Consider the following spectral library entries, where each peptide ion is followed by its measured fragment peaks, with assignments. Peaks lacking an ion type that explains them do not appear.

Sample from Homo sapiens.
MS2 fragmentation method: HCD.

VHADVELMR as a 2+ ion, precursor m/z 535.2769
110.071 2354 imm. H
158.093 152 y1-NH3
175.118 717 y1
181.108 188 int. HA-CO
209.103 1172 int. HA
209.139 1041 a2
237.134 5225 b2
289.133 133 y2-NH3
308.170 950 b3
324.130 187 int. HAD
402.215 200 y3-NH3
415.181 198 int. ADVE
419.243 925 y3
423.197 349 b4
476.735 458 y8-H2O(2+)
485.741 5591 y8(2+)
526.272 123 precursor-H2O(2+)
548.284 518 y4
647.355 2854 y5
745.357 117 y6-NH3
762.380 2979 y6
764.392 182 b7
833.416 10000 y7
970.471 359 y8
Estimated probability: 99%

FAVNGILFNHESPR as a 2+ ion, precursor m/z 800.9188
110.071 2747 imm. H
120.081 6909 imm. F
191.117 2698 a2
219.112 6890 b2
272.171 2295 y2
285.156 1182 int. AVN
359.203 3066 y3
414.211 2974 b4-H2O
488.248 1315 y4
585.300 830 y10(2+)
625.302 3442 y5
633.815 1006 y11-NH3(2+)
642.324 2917 y11(2+)
691.861 967 y12(2+)
739.352 3889 y6
792.407 1226 precursor-NH3(2+)
869.395 815 y7-NH3
886.416 8657 y7
999.500 10000 y8
1112.582 1241 y9
1169.601 3435 y10
1283.642 3333 y11
1284.651 4382 y11 iso1
Estimated probability: 99%

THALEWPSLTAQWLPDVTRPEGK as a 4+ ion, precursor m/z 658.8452
129.103 760 y1-H2O
159.092 3549 imm. W
204.135 916 y2
239.115 1941 b2
310.151 1279 b3
386.181 874 int. AQW
393.728 809 y7(2+)
423.235 918 b4
430.229 700 y4
451.234 551 int. HALE
499.768 5365 y9(2+)
552.280 2785 b5
556.311 1440 y10(2+)
649.351 341 y11(2+)
687.380 1097 y6
704.870 981 y12-NH3(2+)
710.363 879 a6
720.344 680 b6-H2O
738.356 3401 b6
786.446 1819 y7
799.426 934 y14(2+)
901.472 1135 y8
904.428 1102 b8-H2O
980.523 594 y9-H2O
998.530 10000 y9
1111.611 956 y10
1297.681 683 y11
Estimated probability: 99%